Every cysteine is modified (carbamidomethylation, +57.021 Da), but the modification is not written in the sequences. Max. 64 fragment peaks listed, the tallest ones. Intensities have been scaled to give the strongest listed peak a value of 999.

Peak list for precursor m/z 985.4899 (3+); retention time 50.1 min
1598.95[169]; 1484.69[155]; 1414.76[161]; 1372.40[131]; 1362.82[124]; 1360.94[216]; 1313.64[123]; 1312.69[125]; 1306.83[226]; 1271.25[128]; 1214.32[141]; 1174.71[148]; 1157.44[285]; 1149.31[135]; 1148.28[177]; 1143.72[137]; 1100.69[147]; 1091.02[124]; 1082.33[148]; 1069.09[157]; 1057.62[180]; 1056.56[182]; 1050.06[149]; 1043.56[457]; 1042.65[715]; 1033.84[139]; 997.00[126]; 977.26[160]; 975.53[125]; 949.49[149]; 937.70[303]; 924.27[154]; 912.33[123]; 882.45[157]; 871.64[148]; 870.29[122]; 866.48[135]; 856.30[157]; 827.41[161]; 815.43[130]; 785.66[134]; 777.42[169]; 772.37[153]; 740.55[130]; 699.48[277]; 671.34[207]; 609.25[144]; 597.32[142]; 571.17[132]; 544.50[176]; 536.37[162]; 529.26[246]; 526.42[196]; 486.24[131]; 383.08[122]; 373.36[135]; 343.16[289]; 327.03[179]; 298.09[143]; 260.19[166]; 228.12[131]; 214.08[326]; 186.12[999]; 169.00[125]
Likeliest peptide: NVEADIDNPLFQNATQQNDKYYILK (confidence 99%)
Mods: none; Theoretical neutral mass: 2953.4458 Da; Explained intensity: 44%; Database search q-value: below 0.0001; Observed mass: 2953.448 Da; Stretches of unproven order: N1-V2, D7-N8, P9-L10, F11-Q12, A14-T15, N18-D19, L24-K25
Marked peaks:
1598.95[169] (y13); 1484.69[155] (y12); 1414.76[161] (n/a); 1372.40[131] (n/a); 1362.82[124] (n/a); 1360.94[216] (n/a); 1313.64[123] (y10 M+1); 1312.69[125] (y10); 1306.83[226] (y22^2); 1271.25[128] (y21^2); 1214.32[141] (n/a); 1174.71[148] (n/a); 1157.44[285] (y19^2); 1149.31[135] (n/a); 1148.28[177] (n/a); 1143.72[137] (n/a); 1100.69[147] (n/a); 1091.02[124] (n/a); 1082.33[148] (n/a); 1069.09[157] (n/a); 1057.62[180] (n/a); 1056.56[182] (y8); 1050.06[149] (n/a); 1043.56[457] (n/a); 1042.65[715] (y17^2); 1033.84[139] (n/a); 997.00[126] (n/a); 977.26[160] (n/a); 975.53[125] (n/a); 949.49[149] (n/a); 937.70[303] (y15^2); 924.27[154] (n/a); 912.33[123] (n/a); 882.45[157] (n/a); 871.64[148] (y22^3); 870.29[122] (n/a); 866.48[135] (n/a); 856.30[157] (n/a); 827.41[161] (y6); 815.43[130] (n/a); 785.66[134] (n/a); 777.42[169] (n/a); 772.37[153] (n/a); 740.55[130] (n/a); 699.48[277] (y5); 671.34[207] (n/a); 609.25[144] (n/a); 597.32[142] (n/a); 571.17[132] (n/a); 544.50[176] (n/a); 536.37[162] (y4); 529.26[246] (b5); 526.42[196] (n/a); 486.24[131] (n/a); 383.08[122] (n/a); 373.36[135] (y3); 343.16[289] (b3); 327.03[179] (n/a); 298.09[143] (n/a); 260.19[166] (y2); 228.12[131] (n/a); 214.08[326] (b2); 186.12[999] (a2); 169.00[125] (n/a)

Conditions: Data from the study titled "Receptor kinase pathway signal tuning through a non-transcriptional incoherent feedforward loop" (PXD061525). The sample analysed here came from Arabidopsis thaliana. Anti-GFP immunoprecipitation of MAKR5-GFP, SDS-PAGE, in-gel trypsin digestion (5 lane slices for shotgun, or MAKR5 band for phospho analysis); nano-LC C18 on an Orbitrap Fusion, DDA top speed, HCD, ion-trap MS2. Sample conditions: treatment: CLE45 peptide; material: roots; dose: 20 nM; time: 3 h treatment; extract: anti-GFP immunoprecipitate, gel lane 15-250 kDa. The proteins underwent trypsin digestion. What were the spectra measured on? Orbitrap Fusion. The fragment scans are low resolution (about ±0.5 m/z).